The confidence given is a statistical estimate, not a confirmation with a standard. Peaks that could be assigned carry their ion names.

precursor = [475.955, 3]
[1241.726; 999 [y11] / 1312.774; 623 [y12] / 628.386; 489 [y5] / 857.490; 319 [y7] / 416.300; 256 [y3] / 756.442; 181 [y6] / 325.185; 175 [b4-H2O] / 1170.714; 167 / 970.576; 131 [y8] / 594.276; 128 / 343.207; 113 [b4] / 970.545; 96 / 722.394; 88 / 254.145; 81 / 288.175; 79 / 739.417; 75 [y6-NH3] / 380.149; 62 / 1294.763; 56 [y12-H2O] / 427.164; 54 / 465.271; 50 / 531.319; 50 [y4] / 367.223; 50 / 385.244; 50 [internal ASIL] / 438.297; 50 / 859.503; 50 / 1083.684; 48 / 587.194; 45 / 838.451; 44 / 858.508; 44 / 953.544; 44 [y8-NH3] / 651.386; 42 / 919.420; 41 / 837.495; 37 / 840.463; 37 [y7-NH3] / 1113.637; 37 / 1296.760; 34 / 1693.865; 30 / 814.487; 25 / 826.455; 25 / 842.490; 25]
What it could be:
- IAASILTQPDLRK, 99%
Modifications: none
Chemical formula: C63H112N18O19
Calculated monoisotopic mass: 1424.8351 Da
Cleavages seen: 9 of 12
Precursor neutral mass: 1424.843 Da

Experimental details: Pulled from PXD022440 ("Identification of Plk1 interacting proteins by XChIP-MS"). This sample is of Xenopus laevis origin. The peptides come from proteins digested with trypsin. Mass spectrometer used: TripleTOF 4600.